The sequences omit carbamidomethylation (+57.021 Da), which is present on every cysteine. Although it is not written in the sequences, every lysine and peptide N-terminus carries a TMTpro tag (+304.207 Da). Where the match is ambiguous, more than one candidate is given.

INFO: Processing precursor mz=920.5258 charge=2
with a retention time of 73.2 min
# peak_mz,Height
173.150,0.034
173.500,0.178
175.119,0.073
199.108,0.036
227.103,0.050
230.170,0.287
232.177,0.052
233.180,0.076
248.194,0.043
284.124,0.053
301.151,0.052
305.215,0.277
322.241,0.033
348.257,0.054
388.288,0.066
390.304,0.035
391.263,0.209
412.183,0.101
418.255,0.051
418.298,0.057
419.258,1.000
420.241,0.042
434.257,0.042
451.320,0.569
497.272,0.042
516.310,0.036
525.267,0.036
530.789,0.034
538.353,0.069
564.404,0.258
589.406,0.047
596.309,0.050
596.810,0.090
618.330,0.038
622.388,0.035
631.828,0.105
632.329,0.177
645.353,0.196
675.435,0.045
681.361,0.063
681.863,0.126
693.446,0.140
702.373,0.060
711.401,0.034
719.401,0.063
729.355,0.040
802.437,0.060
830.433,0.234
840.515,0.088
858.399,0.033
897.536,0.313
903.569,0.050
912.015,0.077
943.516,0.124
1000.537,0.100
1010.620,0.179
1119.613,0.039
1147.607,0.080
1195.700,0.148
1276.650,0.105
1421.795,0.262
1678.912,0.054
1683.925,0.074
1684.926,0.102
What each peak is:
- 451.32: y1
- 564.40: y2
- 693.45: y3
- 840.52: y4
- 897.54: y5
- 1010.62: y6
- 1195.70: y8
- 1421.80: y10
- 711.40: y10(2+)
- 419.26: b1
- 516.31: b2
- 645.35: b3
- 702.37: b4
- 830.43: b5
- 943.52: b6
- 1000.54: b7
- 1147.61: b8
- 1276.65: b9
- 675.44: y3-18
- 391.26: a1
- 802.44: a5
- 1119.61: a8
- 912.02: precursor-17(2+)
- 199.11: int(PE-28)
- 227.10: int(PE)
- 284.12: int(PEG)
- 412.18: int(PEGQ)
- 525.27: int(PEGQL)
- 305.22: whole tag
Proposed peptide: NPEGQLGFELK (99%)
Modifications: only the fixed ones | Molecular formula: C71[13C]14H136N16[15N]4O24 | Theoretical neutral mass: 1839.0387 Da | Precursor error: -0.9 ppm | Bonds covered: 10 of 10 | Source protein: Membrane-associated guanylate kinase, WW and PDZ domain-containing protein 2 (Magi2, O88382) | Location: 23-33 | Taxon: Rattus norvegicus | Residues the ladder does not order: none

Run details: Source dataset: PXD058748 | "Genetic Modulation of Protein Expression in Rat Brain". Sampled organism(s): Rattus norvegicus. Conditions of this sample: material: whole brain. Digest: trypsin. Recorded with HCD fragmentation (instrument: Orbitrap Fusion).